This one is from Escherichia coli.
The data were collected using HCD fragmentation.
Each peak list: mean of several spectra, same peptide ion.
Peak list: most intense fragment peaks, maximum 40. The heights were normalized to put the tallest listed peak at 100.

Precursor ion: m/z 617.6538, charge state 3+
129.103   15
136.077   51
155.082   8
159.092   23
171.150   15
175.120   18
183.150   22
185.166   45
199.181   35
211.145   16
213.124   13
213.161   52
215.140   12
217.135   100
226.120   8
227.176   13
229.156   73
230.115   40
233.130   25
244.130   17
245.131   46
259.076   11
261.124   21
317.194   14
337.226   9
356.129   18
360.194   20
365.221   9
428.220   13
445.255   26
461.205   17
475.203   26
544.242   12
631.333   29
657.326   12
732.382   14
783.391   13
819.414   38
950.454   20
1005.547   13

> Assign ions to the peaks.
175.12 (y1), 317.19 (y3), 445.26 (y4), 631.33 (y5), 732.38 (y6), 819.41 (y7), 950.45 (y8), 227.18 (b2), 199.18 (a2), 461.21 (PYAE internal), 136.08 (imm(Y)), 159.09 (imm(W))

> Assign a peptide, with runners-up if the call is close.
LLPYAETLMSTWQAAR
Estimated confidence: secure

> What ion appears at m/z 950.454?
What appears at m/z 950.454 is y8, namely the last 8 residues (MSTWQAAR), charge 1+.

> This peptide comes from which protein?
HTH-type transcriptional regulator HdfR (hdfR, P0A8R9), residues 64 to 79.

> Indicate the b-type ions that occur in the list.
b2.